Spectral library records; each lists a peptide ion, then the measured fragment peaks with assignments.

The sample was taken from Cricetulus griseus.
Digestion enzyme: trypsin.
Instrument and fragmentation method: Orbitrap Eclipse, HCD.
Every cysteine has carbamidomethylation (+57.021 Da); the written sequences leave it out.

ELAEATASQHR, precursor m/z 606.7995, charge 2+
-----
129.102	61
139.086	9
145.097	7 internal-AT-CO
149.045	15
167.056	10
173.091	12 internal-AT
175.119	24 y1
186.124	38
197.128	14
201.087	48 internal-AE
206.047	9
215.139	83 a2
221.084	38
225.042	29
225.124	15 b2-H2O
239.095	32
240.964	8
243.133	48 b2
248.069	20
268.165	16
272.122	13 internal-AEA
295.103	15
296.160	21 b3-H2O
299.061	14
314.173	17 b3
328.149	9
341.018	10
355.072	9
359.028	20
385.695	12 y7++
425.202	19 b4-H2O
441.215	15 y8-H2O++
444.214	10
450.218	11 y8++
485.739	28 y9++
527.268	26 y4
529.254	9
542.277	10 y10++
557.300	15
584.286	13
597.798	23 parent-H2O++
598.303	100 y5
598.790	18
629.358	11
649.804	49
685.443	8
699.351	80 y6
752.380	12 y7-H2O
755.389	11
770.385	72 y7
789.352	15
855.447	41
856.466	19
899.429	68 y8
970.472	64 y9
1027.495	16
1114.508	10
1201.568	12
-----
Assignment confidence: secure, 99%

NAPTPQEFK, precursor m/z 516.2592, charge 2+
-----
110.071	13
115.086	5
120.080	100 Imm-F
129.102	35 y1-H2O
130.086	9 y1-NH3
136.075	25
141.066	10
141.102	5
147.112	20 y1
153.065	6
158.092	47 a2
165.102	38
171.076	5
171.112	15
175.119	24
186.087	17 b2
191.117	6
193.097	7
199.107	11
201.123	10
219.149	36
226.119	5
229.117	6
245.124	5
247.144	10
274.186	16
278.151	16
288.202	15
291.079	7
308.105	13
315.178	6
324.671	5 y5++
355.160	6 internal-PQE
363.164	6
423.721	18 y7++
464.218	6
472.289	12
473.288	13
484.269	16
499.283	9
507.261	10
507.786	7
535.251	7
557.263	6
558.265	14
559.275	9
569.776	5
582.355	5
604.338	11
618.304	5
618.807	5
622.284	15
648.332	43 y5
703.404	5
714.340	8
718.426	10
723.332	39
749.380	10 y6
759.369	6
785.377	59
804.467	14
846.432	29 y7
883.362	10
884.399	8
-----
Assignment confidence: secure, 99%

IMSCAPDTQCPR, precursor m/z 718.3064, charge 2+
-----
156.966	2
169.101	3
169.133	15
175.120	4 y1
217.136	32 a2
228.099	10
245.131	13 b2
248.069	6 internal-SC
271.148	3
272.173	5 y2
280.010	3
319.110	8 internal-SCA
359.140	7
432.203	8 y3
437.202	12 y7++
450.148	7 internal-MSCA
472.719	6 y8++
535.241	3
661.305	15 y5
700.376	5
701.336	5
709.825	4
776.341	6 y6
873.385	100 y7
944.416	28 y8
1104.464	12 y9
1191.483	52 y10
1322.527	4 y11
-----
Assignment confidence: secure, 99%